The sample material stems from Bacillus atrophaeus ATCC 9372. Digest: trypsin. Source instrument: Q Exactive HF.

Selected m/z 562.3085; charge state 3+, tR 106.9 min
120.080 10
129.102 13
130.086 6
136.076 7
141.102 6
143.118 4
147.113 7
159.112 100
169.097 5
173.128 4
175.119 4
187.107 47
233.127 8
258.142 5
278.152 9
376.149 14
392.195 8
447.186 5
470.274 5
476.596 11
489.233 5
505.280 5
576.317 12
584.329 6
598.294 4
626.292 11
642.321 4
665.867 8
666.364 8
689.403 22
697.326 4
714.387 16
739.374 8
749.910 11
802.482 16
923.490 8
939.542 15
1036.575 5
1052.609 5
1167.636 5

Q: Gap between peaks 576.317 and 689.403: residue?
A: Observed 113.086, residue mass 113.084, matched to leucine or isoleucine (L/I).

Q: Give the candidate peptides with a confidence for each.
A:
- SVAPYDLHILALNMK (confidence 0.99)

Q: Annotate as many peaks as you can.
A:
m/z 129.102: y1-H2O
m/z 130.086: y1-NH3
m/z 136.076: Y immonium
m/z 147.113: y1
m/z 159.112: a2
m/z 169.097: b2-H2O
m/z 187.107: b2
m/z 258.142: b3
m/z 278.152: y2
m/z 376.149: int PYD
m/z 392.195: y3
m/z 447.186: int APYD
m/z 470.274: y8^2
m/z 476.596: y12^3
m/z 489.233: int PYDL
m/z 505.280: y4
m/z 576.317: y5
m/z 584.329: y10^2
m/z 626.292: int PYDLH
m/z 665.867: y11^2
m/z 666.364: y11^2 isotope
m/z 689.403: y6
m/z 714.387: y12^2
m/z 739.374: int PYDLHI
m/z 749.910: y13^2
m/z 802.482: y7
m/z 939.542: y8
m/z 1167.636: y10